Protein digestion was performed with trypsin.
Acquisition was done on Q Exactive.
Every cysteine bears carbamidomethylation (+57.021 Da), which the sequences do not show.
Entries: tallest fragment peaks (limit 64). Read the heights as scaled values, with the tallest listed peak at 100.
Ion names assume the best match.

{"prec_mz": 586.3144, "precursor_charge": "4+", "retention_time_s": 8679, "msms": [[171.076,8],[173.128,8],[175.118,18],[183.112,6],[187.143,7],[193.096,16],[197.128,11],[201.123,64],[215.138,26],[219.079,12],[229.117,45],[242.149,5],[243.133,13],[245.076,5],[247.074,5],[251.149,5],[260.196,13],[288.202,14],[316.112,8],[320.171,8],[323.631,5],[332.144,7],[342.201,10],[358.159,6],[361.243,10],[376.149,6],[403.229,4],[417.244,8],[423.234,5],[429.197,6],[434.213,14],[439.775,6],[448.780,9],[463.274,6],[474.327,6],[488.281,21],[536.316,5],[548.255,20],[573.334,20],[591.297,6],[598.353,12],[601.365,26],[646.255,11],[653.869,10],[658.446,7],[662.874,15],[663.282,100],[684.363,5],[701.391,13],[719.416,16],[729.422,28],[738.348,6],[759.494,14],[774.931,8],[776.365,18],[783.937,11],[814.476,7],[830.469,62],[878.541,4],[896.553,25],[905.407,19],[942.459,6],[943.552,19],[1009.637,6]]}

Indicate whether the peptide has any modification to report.
No, there is none to report.

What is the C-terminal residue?
Lysine, symbol K.

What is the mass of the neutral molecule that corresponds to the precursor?
(m/z − 1.00728) × 4 = 2341.228 Da.

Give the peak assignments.
260.196: y2, 361.243: y3, 474.327: y4, 658.446: y6, 759.494: y7, 896.553: y8, 448.780: y8²⁺, 1009.637: y9, 598.353: y11²⁺, 662.874: y12²⁺, 719.416: y13²⁺, 783.937: y14²⁺, 320.171: b2, 434.213: b3, 548.255: b4, 663.282: b5, 332.144: b5²⁺, 776.365: b6, 905.407: b7, 878.541: y8-H2O, 439.775: y8-H2O²⁺, 653.869: y12-H2O²⁺, 774.931: y14-H2O²⁺, 646.255: b5-NH3, 323.631: b5-NH3²⁺, 187.143: LT-CO internal, 197.128: LT-H2O internal, 201.123: DL-CO internal, 215.138: LT internal, 229.117: DL internal, 243.133: LE internal, 245.076: ED internal, 251.149: IH internal, 316.112: EDA internal, 358.159: DLE internal, 423.234: AIHT internal, 429.197: LEDA internal

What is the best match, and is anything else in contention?
  RYNNDLELEDAIHTAILTLK, very strong